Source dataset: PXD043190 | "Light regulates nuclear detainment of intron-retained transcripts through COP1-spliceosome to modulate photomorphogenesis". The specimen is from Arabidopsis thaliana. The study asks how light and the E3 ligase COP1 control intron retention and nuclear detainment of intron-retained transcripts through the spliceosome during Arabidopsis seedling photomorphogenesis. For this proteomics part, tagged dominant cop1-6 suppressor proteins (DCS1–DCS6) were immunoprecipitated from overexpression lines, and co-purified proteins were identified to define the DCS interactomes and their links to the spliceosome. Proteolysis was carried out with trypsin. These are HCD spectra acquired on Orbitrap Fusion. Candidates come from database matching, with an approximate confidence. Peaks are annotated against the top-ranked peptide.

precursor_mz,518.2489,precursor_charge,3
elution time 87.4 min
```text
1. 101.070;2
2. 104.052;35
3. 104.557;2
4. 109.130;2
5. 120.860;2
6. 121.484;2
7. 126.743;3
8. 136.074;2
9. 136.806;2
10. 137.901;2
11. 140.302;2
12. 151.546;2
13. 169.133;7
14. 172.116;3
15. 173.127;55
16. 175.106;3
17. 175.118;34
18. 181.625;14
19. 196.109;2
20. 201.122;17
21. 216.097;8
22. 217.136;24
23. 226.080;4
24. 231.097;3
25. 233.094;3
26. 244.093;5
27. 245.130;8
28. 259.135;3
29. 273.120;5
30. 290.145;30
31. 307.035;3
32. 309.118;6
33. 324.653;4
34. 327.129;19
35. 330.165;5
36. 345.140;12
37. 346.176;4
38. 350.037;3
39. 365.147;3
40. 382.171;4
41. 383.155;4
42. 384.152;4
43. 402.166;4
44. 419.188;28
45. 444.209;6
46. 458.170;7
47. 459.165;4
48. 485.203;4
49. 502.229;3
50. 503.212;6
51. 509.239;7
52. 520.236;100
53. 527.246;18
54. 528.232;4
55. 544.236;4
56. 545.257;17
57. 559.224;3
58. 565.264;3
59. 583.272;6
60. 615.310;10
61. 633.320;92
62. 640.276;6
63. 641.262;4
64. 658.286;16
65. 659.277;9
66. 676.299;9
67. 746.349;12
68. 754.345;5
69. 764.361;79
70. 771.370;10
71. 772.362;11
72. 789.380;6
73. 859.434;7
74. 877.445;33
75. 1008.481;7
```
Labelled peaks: 175.12 -> y1; 290.15 -> y2; 419.19 -> y3; 520.24 -> y4; 633.32 -> y5; 764.36 -> y6; 877.45 -> y7; 1008.48 -> y8; 201.12 -> b2; 330.17 -> b3; 444.21 -> b4; 545.26 -> b5; 676.30 -> b6; 789.38 -> b7; 273.12 -> y2-NH3; 402.17 -> y3-NH3; 502.23 -> y4-H2O; 503.21 -> y4-NH3; 615.31 -> y5-H2O; 746.35 -> y6-H2O; 859.43 -> y7-H2O; 527.25 -> b5-H2O; 528.23 -> b5-NH3; 658.29 -> b6-H2O; 659.28 -> b6-NH3; 771.37 -> b7-H2O; 772.36 -> b7-NH3; 173.13 -> a2; 216.10 -> int(NT); 217.14 -> int(ML-CO); 226.08 -> int(EN-H2O); 231.10 -> int(TE); 233.09 -> int(TM); 244.09 -> int(EN); 245.13 -> int(ML); 327.13 -> int(ENT-H2O); 345.14 -> int(ENT); 346.18 -> int(TML); 104.05 -> immonium M
Call: TVENTMLMLTEDR (99%)
Chemical formula: C63H109N17O24S2 | Error: -1.5 ppm | Explained intensity: 85% | Cleavages seen: 11 of 12 | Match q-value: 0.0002 | Species: Arabidopsis thaliana